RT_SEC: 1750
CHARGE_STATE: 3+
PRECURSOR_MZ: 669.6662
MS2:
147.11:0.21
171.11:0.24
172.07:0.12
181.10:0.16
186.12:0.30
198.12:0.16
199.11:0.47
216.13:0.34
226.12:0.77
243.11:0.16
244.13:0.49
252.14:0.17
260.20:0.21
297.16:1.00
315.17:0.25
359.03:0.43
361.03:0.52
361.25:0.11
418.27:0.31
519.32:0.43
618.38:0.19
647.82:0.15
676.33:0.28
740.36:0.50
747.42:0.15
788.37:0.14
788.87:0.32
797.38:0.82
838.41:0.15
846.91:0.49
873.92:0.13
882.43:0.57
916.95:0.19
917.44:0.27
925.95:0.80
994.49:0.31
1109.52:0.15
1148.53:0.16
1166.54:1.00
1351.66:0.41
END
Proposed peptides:
1) (+57.02)-VSAVNGAGKGDSC(+57.02)EVTGTIK [highly likely]
Modifications: carbamidomethylation on the N-terminus and carbamidomethylation on C13
Monoisotopic mass: 2005.9739 Da
Precursor error: +1.4 ppm
Peak labels: 147.11: y1 | 260.20: y2 | 361.25: y3 | 418.27: y4 | 519.32: y5 | 618.38: y6 | 747.42: y7 | 994.49: y9 | 1109.52: y10 | 1166.54: y11 | 647.82: y12²⁺ | 1351.66: y13 | 676.33: y13²⁺ | 740.36: y15²⁺ | 797.38: y16²⁺ | 846.91: y17²⁺ | 882.43: y18²⁺ | 925.95: y19²⁺ | 244.13: b2 | 315.17: b3 | 1148.53: y11-H2O | 788.37: y16-H2O²⁺ | 788.87: y16-NH3²⁺ | 838.41: y17-NH3²⁺ | 873.92: y18-NH3²⁺ | 916.95: y19-H2O²⁺ | 917.44: y19-NH3²⁺ | 226.12: b2-H2O | 297.16: b3-H2O | 216.13: a2 | 171.11: int AV | 172.07: int NG | 186.12: int GK | 243.11: int NGA

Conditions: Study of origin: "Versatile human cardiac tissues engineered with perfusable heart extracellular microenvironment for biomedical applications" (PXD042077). Species: Sus scrofa domesticus. The sample: material: decellularized heart extracellular matrix hydrogel. Digest: trypsin. Spectra were acquired by HCD fragmentation; the instrument was Q Exactive HF.